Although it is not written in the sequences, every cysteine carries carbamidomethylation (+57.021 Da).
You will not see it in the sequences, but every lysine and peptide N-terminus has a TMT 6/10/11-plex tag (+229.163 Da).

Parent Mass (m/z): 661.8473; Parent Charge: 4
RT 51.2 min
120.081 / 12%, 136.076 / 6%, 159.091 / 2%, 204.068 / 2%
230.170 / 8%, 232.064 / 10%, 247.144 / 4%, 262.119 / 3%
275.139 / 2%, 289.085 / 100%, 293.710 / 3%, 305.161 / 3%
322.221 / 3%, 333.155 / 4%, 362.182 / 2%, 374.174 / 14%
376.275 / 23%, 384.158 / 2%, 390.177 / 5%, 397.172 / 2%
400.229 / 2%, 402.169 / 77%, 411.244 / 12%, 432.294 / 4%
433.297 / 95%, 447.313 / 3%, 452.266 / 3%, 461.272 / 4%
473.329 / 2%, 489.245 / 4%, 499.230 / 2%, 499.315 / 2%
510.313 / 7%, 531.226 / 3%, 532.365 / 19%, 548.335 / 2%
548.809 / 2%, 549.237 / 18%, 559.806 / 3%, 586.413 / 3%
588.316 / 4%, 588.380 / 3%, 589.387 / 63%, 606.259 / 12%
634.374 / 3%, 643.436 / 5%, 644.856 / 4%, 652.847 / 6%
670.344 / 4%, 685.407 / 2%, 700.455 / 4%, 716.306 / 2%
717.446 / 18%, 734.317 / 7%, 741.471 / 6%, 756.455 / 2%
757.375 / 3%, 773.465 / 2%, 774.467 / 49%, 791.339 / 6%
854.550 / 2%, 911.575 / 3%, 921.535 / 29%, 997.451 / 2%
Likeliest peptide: EVM[Oxidation]YNDFVIIGPPSDPAGVK with a sodium ion in place of a proton (+21.982 Da) (unlocalised)
How sure: 0.40
Peak identities:
120.081 / 12% immonium F, 136.076 / 6% immonium Y, 159.091 / 2% unknown, 204.068 / 2% unknown
230.170 / 8% intact tag, 232.064 / 10% unknown, 247.144 / 4% unknown, 262.119 / 3% unknown
275.139 / 2% unknown, 289.085 / 100% unknown, 293.710 / 3% unknown, 305.161 / 3% unknown
322.221 / 3% unknown, 333.155 / 4% unknown, 362.182 / 2% unknown, 374.174 / 14% unknown
376.275 / 23% y1, 384.158 / 2% unknown, 390.177 / 5% unknown, 397.172 / 2% unknown
400.229 / 2% unknown, 402.169 / 77% unknown, 411.244 / 12% unknown, 432.294 / 4% unknown
433.297 / 95% unknown, 447.313 / 3% unknown, 452.266 / 3% unknown, 461.272 / 4% unknown
473.329 / 2% unknown, 489.245 / 4% unknown, 499.230 / 2% unknown, 499.315 / 2% unknown
510.313 / 7% unknown, 531.226 / 3% unknown, 532.365 / 19% y3, 548.335 / 2% unknown
548.809 / 2% unknown, 549.237 / 18% unknown, 559.806 / 3% y9^2+, 586.413 / 3% unknown
588.316 / 4% y10^2+, 588.380 / 3% unknown, 589.387 / 63% unknown, 606.259 / 12% unknown
634.374 / 3% unknown, 643.436 / 5% unknown, 644.856 / 4% y11^2+, 652.847 / 6% unknown
670.344 / 4% unknown, 685.407 / 2% unknown, 700.455 / 4% y5, 716.306 / 2% unknown
717.446 / 18% unknown, 734.317 / 7% unknown, 741.471 / 6% unknown, 756.455 / 2% unknown
757.375 / 3% unknown, 773.465 / 2% unknown, 774.467 / 49% unknown, 791.339 / 6% unknown
854.550 / 2% unknown, 911.575 / 3% unknown, 921.535 / 29% unknown, 997.451 / 2% b6

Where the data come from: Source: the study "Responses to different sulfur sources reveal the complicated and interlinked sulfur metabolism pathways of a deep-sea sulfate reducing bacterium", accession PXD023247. The sample was prepared from Oceanidesulfovibrio marinus. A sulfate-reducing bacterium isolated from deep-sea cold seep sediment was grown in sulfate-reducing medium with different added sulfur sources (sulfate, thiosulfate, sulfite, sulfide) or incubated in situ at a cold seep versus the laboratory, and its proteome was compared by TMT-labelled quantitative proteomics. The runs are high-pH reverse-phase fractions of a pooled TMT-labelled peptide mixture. The protein sample was treated with trypsin for digestion. Measured on Q Exactive Plus (HCD).